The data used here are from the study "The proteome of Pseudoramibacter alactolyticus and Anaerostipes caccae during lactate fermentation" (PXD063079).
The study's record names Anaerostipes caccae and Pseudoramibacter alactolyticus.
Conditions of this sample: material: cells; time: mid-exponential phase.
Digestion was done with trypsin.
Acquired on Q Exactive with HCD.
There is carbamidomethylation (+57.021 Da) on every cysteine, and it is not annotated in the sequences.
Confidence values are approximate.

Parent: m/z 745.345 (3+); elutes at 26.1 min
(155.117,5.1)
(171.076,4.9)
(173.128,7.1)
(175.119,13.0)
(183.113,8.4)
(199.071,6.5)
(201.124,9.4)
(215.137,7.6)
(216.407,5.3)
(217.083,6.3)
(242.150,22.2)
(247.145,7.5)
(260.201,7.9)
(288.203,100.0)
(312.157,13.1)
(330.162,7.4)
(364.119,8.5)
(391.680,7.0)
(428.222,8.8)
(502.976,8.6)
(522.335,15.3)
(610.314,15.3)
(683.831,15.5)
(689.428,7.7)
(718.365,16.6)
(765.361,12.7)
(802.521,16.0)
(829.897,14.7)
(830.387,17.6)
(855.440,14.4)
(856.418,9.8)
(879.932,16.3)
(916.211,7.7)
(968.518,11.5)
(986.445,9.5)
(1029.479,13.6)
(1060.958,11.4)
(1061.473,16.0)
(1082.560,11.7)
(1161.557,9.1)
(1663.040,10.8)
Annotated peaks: 288.203 [y2]; 718.365 [y6]; 683.831 [y11^2]; 610.314 [y10^2]; 829.897 [y13^2]; 855.440 [y7]; 312.157 [b3-18]; 175.119 [y1]; 765.361 [y12^2]; 1082.560 [y9]; 968.518 [y8]; 1060.958 [y17^2]; 201.124 [b2]; 428.222 [y7^2]; 364.119 [int. SEM(+15.99)]; 183.113 [b2-18]; 330.162 [b3]; 173.128 [a2]; 199.071 [int. SE-18]; 217.083 [int. SE]
Top candidate: ISEM(+15.99)VEYM(+15.99)HNLHSEVDIR - confident
Formula: C94H148N26O33S2 | Calculated mass: 2233.0144 Da | Intensity explained: 58% | Bonds covered: 13 of 17 | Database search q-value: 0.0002 | From protein: Glycolate oxidase, subunit GlcD (ANACAC_01353, B0MCR1) | Observed mass: 2233.013 Da